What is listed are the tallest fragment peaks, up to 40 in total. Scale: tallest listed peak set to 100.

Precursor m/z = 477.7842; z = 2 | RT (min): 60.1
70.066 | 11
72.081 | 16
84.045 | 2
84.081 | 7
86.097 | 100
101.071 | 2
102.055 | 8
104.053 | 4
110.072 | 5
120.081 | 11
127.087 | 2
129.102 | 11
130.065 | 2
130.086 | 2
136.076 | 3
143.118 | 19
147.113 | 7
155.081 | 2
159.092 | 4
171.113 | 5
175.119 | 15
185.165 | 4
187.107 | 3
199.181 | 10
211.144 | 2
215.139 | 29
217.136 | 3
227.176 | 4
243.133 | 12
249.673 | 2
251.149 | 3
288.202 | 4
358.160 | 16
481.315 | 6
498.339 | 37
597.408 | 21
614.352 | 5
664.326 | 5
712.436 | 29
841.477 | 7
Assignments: imm P at 70.066, imm V at 72.081, imm E-18 at 84.045, imm L/I at 86.097, imm E at 102.055, y1 at 175.119, internal LL-28 at 199.181, internal PL at 211.144, a2 at 215.139, internal LL at 227.176, b2 at 243.133, y4(2+) at 249.673, y2 at 288.202, b3 at 358.160, y4-17 at 481.315, y4 at 498.339, y5 at 597.408, y6 at 712.436, y7 at 841.477
First choice: LEDVPLLR, 99%
Modified residues: none
Error: -0.8 ppm
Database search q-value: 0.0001
Order taken from the database: P5-L6

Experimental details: Organism of origin: Dreissena polymorpha. Digestion enzyme: trypsin. Instrument | Q Exactive.